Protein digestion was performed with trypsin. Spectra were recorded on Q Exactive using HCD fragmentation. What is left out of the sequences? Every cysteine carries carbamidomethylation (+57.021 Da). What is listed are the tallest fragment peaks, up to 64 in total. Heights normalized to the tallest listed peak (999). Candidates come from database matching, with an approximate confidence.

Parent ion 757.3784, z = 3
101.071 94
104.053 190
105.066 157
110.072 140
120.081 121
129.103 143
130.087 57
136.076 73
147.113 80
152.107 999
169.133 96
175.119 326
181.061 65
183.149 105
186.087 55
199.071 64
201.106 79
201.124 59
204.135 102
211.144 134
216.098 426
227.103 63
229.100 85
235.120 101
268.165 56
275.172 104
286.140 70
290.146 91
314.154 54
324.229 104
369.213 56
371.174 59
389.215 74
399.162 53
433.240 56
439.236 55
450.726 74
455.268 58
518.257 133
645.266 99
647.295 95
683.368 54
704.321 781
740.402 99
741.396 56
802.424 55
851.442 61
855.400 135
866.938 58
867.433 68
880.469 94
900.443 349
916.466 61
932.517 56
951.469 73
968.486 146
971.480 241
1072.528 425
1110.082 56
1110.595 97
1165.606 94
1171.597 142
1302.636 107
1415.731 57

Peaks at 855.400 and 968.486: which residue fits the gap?
The match is leucine or isoleucine (L/I): gap 113.086, residue mass 113.084.

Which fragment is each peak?
m/z 175.12: y1+ +R
m/z 290.15: y2+ +D
m/z 389.22: y3+ +V
m/z 518.26: y4+ +E
m/z 647.30: y5+ +E
m/z 704.32: y6+ +G
m/z 900.44: y7+ +K(cr)
m/z 450.73: y7++
m/z 971.48: y8+ +A
m/z 1072.53: y9+ +T
m/z 1171.60: y10+ +V
m/z 1302.64: y11+ +M
m/z 1415.73: y12+ +I
m/z 216.10: b2+ +SQ
m/z 645.27: b6+
m/z 855.40: b8+ +PI
m/z 968.49: b9+ +I
m/z 199.07: b2-NH3+
m/z 399.16: b4-H2O+
m/z 951.47: b9-NH3+
m/z 183.15: int. PI-CO
m/z 201.11: int. PM-CO
m/z 201.12: int. VT
m/z 211.14: int. PI
m/z 229.10: int. PM
m/z 268.17: int. AK(cr)
m/z 324.23: int. PII
m/z 369.21: int. TAK(cr)
m/z 439.24: int. PMPI
m/z 455.27: int. MPII
m/z 101.07: Q immonium
m/z 104.05: M immonium

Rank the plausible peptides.
SQSNPMPIIMVTAK(cr)GEEVDR
Reliability: firm, 99%